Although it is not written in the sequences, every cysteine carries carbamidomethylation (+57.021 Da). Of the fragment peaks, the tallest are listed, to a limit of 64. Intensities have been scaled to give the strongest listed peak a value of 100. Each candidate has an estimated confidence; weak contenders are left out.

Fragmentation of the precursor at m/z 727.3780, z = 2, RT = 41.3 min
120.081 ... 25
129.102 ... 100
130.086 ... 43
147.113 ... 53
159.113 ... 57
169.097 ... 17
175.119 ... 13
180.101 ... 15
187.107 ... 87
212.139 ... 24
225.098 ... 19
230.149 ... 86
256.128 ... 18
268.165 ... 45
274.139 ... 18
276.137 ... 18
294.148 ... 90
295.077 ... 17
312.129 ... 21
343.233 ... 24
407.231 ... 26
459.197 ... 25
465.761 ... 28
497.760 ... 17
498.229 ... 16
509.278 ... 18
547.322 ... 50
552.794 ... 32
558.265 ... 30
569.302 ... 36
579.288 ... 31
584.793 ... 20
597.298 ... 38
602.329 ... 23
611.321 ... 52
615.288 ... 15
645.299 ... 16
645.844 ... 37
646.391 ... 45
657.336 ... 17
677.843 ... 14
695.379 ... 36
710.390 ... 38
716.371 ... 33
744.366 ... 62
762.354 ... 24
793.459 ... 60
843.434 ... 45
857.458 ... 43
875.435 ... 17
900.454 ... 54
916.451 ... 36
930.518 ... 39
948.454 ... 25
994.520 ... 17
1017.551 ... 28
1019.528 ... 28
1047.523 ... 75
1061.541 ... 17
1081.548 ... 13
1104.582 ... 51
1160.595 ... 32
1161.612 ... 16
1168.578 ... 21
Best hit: VSVSSHFVGFLM(ox)K
Confidence in the match: confident
PTMs: oxidation on M12; Chemical formula: C67H104N16O18S; Calculated monoisotopic mass: 1452.7435 Da; Error: -1.4 ppm; Explained intensity: 83%; Cleavages seen: 12 of 12; Source protein: Squalene monooxygenase (SQLE, Q14534); Protein positions: 300-312; Neutral mass: 1452.741 Da
Peak labels:
129.102,y1-18
294.148,y2
187.107,b2
230.149,y2-64
1047.523,b10
744.366,b7
793.459,y7-64
159.113,a2
900.454,b9
147.113,y1
611.321,y5
1104.582,y10-64
547.322,y5-64
646.391,y6-64
843.434,b8
268.165,b3-18
857.458,y7
130.086,y1-17
930.518,y8-64
597.298,b6
710.390,y6
645.844,y12-64(2+)
695.379,prec-64(2+)
569.302,a6
716.371,a7
552.794,y10-64(2+)
579.288,b6-18
465.761,y8-64(2+)
1019.528,a10
1017.551,y9-64
407.231,y3
459.197,internal SSHF
120.081,imm F
343.233,y3-64
312.129,internal SSH
1168.578,y10
584.793,y10(2+)
225.098,internal SH
256.128,internal SVS-18
276.137,y2-18
274.139,internal SVS
169.097,b2-18
497.760,y8(2+)
994.520,y8
677.843,y12(2+)
1081.548,y9

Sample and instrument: Sample: Homo sapiens. The sample: clinical group: histologically normal; time: fetal; material: testis; extract: basic reversed-phase peptide fractionation; method: basic reversed-phase fractionation, LTQ Orbitrap Elite; fraction: 03. Digestion of the proteins employed trypsin. Fragmentation | HCD.